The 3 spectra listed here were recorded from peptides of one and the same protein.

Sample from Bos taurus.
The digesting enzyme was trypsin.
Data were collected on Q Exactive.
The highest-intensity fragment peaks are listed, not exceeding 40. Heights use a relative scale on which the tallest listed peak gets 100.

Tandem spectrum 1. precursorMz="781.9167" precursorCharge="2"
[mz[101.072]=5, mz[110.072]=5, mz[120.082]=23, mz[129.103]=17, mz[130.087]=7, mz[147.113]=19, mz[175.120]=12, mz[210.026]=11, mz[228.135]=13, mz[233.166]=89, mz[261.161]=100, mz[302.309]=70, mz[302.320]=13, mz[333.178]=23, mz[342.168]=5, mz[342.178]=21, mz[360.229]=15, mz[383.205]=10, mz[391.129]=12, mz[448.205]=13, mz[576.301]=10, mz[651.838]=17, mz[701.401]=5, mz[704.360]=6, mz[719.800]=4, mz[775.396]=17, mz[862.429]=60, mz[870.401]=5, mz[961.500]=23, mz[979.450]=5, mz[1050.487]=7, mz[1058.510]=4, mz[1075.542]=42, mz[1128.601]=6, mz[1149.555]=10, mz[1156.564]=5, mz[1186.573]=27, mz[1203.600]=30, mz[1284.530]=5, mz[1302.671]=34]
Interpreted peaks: 147.113 (y1 +K), 333.178 (y3 +GE), 448.205 (y4 +D), 576.301 (y5 +K), 704.360 (y6 +Q), 775.396 (y7 +A), 862.429 (y8 +S), 961.500 (y9 +V), 1075.542 (y10 +N), 1203.600 (y11 +Q), 1302.671 (y12 +V), 651.838 (y12++), 261.161 (b2 +FI), 360.229 (b3 +V), 701.401 (b6 +QNV), 129.103 (y1-H2O), 130.087 (y1-NH3), 1058.510 (y10-NH3), 1186.573 (y11-NH3), 233.166 (a2), 228.135 (internal VQ), 342.178 (internal VQN), 101.072 (imm. Q), 120.082 (imm. F)
Candidate: FIVQNVSAQKDGEK - almost certain

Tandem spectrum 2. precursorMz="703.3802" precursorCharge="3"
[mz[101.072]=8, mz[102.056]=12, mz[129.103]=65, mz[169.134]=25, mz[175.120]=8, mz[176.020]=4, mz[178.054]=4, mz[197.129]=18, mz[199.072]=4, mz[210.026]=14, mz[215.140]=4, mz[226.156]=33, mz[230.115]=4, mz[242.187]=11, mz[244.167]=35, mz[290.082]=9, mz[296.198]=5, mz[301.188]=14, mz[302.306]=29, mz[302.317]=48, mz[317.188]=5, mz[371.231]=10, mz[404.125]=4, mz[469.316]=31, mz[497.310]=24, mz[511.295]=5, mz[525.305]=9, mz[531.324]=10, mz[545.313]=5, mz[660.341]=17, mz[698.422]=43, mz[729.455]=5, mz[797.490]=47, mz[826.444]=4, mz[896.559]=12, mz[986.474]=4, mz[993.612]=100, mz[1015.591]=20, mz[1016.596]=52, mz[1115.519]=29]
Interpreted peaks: 244.167 (y2 +PK), 469.316 (y4 +PK), 698.422 (y6 +TQ), 797.490 (y7 +V), 896.559 (y8 +V), 993.612 (y9 +P), 497.310 (y9++), 242.187 (b2 +IK), 371.231 (b3 +E), 826.444 (b7), 986.474 (b8 +C[Carbamidomethyl]), 1115.519 (b9 +E), 129.103 (y1-H2O), 226.156 (y2-H2O), 169.134 (internal PV-CO), 197.129 (internal PV), 230.115 (internal TQ), 290.082 (internal C[Carbamidomethyl]E), 296.198 (internal PVV), 404.125 (internal NC[Carbamidomethyl]E), 525.305 (internal PVVTQ), 101.072 (imm. Q), 102.056 (imm. E)
Candidate: IKELNNNC[Carbamidomethyl]EPVVTQPKPK - almost certain

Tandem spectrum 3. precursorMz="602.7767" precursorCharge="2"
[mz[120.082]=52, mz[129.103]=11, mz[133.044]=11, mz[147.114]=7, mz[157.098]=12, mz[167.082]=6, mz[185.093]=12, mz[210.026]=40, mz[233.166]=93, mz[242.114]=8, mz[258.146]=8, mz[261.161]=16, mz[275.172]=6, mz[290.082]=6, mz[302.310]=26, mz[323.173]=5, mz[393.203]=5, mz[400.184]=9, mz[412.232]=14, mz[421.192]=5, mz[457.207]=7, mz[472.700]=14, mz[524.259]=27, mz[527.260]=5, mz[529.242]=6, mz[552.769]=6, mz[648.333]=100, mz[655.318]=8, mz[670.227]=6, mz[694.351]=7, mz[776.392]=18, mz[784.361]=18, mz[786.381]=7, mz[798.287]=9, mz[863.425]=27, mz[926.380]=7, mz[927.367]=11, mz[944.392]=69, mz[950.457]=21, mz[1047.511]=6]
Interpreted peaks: 147.114 (y1 +K), 275.172 (y2 +Q), 412.232 (y3 +H), 527.260 (y4 +D), 655.318 (y5 +Q), 784.361 (y6 +E), 944.392 (y7 +C[Carbamidomethyl]), 472.700 (y7++), 529.242 (y8++ +I), 261.161 (b2 +FI), 421.192 (b3 +C[Carbamidomethyl]), 129.103 (y1-H2O), 258.146 (y2-NH3), 926.380 (y7-H2O), 927.367 (y7-NH3), 233.166 (a2), 290.082 (internal C[Carbamidomethyl]E), 120.082 (imm. F), 133.044 (imm. C(cam))
Candidate: FIC[Carbamidomethyl]EQDHQK - almost certain

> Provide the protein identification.
Heat shock protein 105 kDa (HSPH1, Q0IIM3).

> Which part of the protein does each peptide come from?
FIVQNVSAQKDGEK (462-475), FICEQDHQK (657-665), IKELNNNCEPVVTQPKPK (790-807).

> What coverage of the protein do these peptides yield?
The protein has 859 residues and they cover 41 of them (5%).